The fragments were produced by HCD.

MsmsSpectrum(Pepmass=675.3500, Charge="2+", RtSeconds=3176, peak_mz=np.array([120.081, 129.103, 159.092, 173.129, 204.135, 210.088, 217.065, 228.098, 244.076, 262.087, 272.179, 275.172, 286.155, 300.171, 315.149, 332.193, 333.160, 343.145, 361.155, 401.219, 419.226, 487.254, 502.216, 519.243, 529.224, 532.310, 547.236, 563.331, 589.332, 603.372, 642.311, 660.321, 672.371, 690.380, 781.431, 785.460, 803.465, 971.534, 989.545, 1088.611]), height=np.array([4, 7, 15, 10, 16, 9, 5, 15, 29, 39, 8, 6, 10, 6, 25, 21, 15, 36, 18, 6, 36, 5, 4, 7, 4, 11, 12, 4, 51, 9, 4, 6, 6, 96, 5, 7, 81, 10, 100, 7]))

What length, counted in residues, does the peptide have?
It contains 13 residues.

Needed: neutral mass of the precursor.
By the relation M = (m/z − 1.00728) × 2, M is 1348.685 Da.

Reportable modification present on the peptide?
Yes, the following: carbamidomethylation on C1.

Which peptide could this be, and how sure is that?
  C(+57.02)TVWLTGLSGAGK (prob. 0.99)

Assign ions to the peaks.
mz,ion
204.14,y2 +GK
275.17,y3 +A
332.19,y4 +G
419.23,y5 +S
532.31,y6 +L
589.33,y7 +G
690.38,y8 +T
803.47,y9 +L
989.55,y10 +W
1088.61,y11 +V
262.09,b2 +C(+57.02)T
361.16,b3 +V
547.24,b4 +W
660.32,b5 +L
129.10,y1-H2O
401.22,y5-H2O
672.37,y8-H2O
785.46,y9-H2O
971.53,y10-H2O
244.08,b2-H2O
343.15,b3-H2O
529.22,b4-H2O
642.31,b5-H2O
333.16,a3
519.24,a4
272.18,WL-CO internal
286.16,VW internal
300.17,WL internal
159.09,imm. W

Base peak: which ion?
You are looking at y10 at m/z 989.545, which corresponds to the last 10 residues (WLTGLSGAGK), charge 1+.